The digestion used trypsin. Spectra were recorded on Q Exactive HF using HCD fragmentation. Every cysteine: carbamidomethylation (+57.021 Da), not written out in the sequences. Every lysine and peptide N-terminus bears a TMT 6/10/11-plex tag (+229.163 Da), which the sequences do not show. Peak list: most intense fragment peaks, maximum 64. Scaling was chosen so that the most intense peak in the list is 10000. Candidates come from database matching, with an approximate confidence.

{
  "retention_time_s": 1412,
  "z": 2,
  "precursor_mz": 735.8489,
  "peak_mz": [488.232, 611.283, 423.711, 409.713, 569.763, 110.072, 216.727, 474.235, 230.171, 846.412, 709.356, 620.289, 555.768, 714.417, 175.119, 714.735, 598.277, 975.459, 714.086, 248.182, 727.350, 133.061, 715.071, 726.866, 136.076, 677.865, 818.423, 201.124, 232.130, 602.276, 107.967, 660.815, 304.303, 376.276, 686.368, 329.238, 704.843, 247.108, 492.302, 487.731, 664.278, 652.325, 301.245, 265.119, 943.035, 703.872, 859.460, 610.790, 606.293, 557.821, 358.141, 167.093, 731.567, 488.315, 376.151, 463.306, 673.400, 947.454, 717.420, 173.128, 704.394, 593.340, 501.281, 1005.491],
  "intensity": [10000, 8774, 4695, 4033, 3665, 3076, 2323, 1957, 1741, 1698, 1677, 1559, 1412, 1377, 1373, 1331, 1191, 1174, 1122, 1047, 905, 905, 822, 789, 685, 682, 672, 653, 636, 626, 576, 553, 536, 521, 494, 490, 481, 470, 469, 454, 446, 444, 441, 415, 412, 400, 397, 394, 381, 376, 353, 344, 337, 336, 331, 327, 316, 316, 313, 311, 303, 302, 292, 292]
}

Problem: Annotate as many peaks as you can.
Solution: 133.061 is y1, 232.130 is y2, 329.238 is b1, 492.302 is b2, 709.356 is b4, 846.412 is b5, 423.711 is b5^2, 975.459 is b6, 488.232 is b6^2, 569.763 is b7^2, 620.289 is b8^2, 611.283 is b8-18^2, 660.815 is b9-18^2, 301.245 is a1, 818.423 is a5, 173.128 is internal TV-28, 201.124 is internal TV, 247.108 is internal YT-18, 265.119 is internal YT, 110.072 is immonium H, 136.076 is immonium Y, 230.171 is intact tag

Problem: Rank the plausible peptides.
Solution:
1. VYCGHEYTVN - high, 99%